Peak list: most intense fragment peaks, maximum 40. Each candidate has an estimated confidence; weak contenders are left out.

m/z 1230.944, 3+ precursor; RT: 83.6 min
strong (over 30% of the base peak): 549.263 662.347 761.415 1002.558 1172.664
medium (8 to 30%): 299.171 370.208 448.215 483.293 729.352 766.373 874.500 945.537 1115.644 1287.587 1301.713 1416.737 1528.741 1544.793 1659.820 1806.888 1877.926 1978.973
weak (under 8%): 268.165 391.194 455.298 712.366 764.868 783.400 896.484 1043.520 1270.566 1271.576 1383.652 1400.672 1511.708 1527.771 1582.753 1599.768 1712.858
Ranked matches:
1) ALNALNDALM[Oxidation]DELGAALTAFDQDEGIGAIVITGSER - confident, 99%
PTMs: oxidation on M10
Chemical formula: C157H256N42O58S
Calculated mass: 3689.8094 Da
Bond coverage: 28 of 35
From protein: enoyl-CoA hydratase (H16_A3307, Q0K6J5)
Protein positions: 24-59
Measured neutral mass: 3689.810 Da
Order taken from the database: A1-N3, N6-D7, D11-E12, G14-A15, S34-R36
Peak labels: y10 = 1002.558, y5 = 549.263, y7 = 761.415, y6 = 662.347, y12 = 1172.664, y4 = 448.215, y8 = 874.500, y16 = 1659.820, y17 = 1806.888, b4 = 370.208, y9 = 945.537, y14 = 1416.737, y13 = 1301.713, b3 = 299.171, y18 = 1877.926, y15 = 1544.793, y11 = 1115.644, y19 = 1978.973, b15 = 1528.741, b12 = 1287.587, b5 = 483.293, b8-17 = 766.373, b13 = 1400.672, b16 = 1599.768, b8 = 783.400, y15-17 = 1527.771, b12-17 isotope = 1271.576, b9 = 896.484, b12-17 = 1270.566, b15-17 = 1511.708, b7 = 712.366, b13-17 = 1383.652, b10 = 1043.520, b16-17 = 1582.753, a5 = 455.298, b17 = 1712.858, y3 = 391.194

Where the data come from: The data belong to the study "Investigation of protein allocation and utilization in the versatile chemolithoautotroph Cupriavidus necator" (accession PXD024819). Sampled organism(s): Cupriavidus necator H16. Bead-beating lysis in urea/TEAB, DTT reduction, chloroacetamide alkylation, Lys-C and trypsin digestion, SPE cleanup; nanoLC C18 (50 cm) 90 min gradient on Q Exactive HF, data-dependent top-8 acquisition, label-free. Sample details: strain: H16 (DSM 428); genome: GCA_000009285.2; material: whole cells; setting: chemostat steady state; medium: minimal medium, ammonium limitation (fructose carbon source); dilution rate: 0.25 per hour. The peptides come from proteins digested with trypsin. Instrument: Q Exactive HF; fragmentation: HCD.